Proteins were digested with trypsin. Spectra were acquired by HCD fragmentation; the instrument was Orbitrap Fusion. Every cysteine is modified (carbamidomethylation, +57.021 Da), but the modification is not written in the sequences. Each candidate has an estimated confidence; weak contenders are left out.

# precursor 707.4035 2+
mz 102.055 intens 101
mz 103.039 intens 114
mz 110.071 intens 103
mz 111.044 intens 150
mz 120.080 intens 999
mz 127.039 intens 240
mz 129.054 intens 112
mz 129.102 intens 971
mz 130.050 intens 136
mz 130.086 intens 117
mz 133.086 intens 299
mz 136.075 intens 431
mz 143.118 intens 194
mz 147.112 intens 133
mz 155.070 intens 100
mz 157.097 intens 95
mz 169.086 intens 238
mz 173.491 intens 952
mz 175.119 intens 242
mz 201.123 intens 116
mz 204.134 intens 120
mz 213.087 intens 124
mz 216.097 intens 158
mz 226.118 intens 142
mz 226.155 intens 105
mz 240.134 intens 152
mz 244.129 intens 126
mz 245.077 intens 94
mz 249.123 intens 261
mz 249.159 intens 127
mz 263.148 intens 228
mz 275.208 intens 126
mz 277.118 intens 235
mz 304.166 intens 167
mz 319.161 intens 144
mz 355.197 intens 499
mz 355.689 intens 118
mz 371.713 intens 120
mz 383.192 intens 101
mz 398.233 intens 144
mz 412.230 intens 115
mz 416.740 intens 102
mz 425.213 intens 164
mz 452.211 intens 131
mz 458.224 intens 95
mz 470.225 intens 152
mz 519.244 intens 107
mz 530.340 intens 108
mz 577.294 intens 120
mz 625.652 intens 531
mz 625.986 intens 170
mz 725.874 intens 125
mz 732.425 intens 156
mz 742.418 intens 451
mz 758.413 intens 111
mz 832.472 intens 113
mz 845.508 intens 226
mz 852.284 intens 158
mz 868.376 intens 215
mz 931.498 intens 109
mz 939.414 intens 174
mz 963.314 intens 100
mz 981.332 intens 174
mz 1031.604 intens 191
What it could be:
  (-17.03)-QTGISVLNTEIKK - fairly high
Modifications: cyclisation to pyroglutamate on the N-terminus; Formula: C62H108N16O21; Mass error: +3.5 ppm; Intensity explained: 23%; Bonds covered: 7 of 12; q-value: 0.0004
Peak labels: 147.112 [y1] | 275.208 [y2] | 732.425 [y6] | 845.508 [y7] | 1031.604 [y9] | 213.087 [b2] | 383.192 [b4] | 470.225 [b5] | 129.102 [y1-H2O] | 130.086 [y1-NH3] | 452.211 [b5-H2O] | 355.197 [a4] | 102.055 [imm. E]